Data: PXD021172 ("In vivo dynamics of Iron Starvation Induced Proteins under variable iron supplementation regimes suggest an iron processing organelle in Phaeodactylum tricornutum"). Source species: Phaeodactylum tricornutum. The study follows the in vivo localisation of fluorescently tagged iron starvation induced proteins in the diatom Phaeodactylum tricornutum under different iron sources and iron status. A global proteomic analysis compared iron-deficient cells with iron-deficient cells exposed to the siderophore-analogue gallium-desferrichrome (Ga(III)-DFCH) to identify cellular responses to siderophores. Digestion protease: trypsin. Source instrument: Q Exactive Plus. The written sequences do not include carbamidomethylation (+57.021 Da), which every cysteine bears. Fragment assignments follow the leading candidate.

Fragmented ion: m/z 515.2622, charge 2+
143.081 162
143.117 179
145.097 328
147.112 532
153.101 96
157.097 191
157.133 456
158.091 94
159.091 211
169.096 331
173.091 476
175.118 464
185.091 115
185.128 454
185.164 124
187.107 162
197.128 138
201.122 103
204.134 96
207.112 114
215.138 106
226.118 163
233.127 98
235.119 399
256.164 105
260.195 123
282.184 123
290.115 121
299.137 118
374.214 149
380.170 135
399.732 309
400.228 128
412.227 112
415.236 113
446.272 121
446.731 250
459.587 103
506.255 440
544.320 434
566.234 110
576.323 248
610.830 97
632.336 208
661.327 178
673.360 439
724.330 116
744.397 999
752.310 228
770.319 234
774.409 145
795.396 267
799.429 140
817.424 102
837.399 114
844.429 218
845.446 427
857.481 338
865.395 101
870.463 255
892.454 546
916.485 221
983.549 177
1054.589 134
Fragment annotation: 147.112 -> y(1)+ +K; 260.195 -> y(2)+ +I; 446.272 -> y(3)+ +W; 632.336 -> y(5)+ +GE; 795.396 -> y(6)+ +Y; 892.454 -> y(7)+ +P; 446.731 -> y(7)++; 235.119 -> b(2)+ +HP; 770.319 -> b(6)+; 380.170 -> b(3)-H2O+; 566.234 -> b(5)-H2O+; 752.310 -> b(6)-H2O+; 865.395 -> b(7)-H2O+; 506.255 -> prec-H2O++; 159.091 -> Imm-W
Sequences that fit: {"HPYGEWIK": 0.99}
Formula: C50H68N12O12
Theoretical neutral mass: 1028.5080 Da
Mass error: +1.8 ppm
Protein match: glutamate synthase (ferredoxin) (PHATRDRAFT_56605, B7FPU3)
Protein positions: 532-539
Species: Phaeodactylum tricornutum
Observed mass: 1028.510 Da
Residues whose order the peaks leave open: G4-E5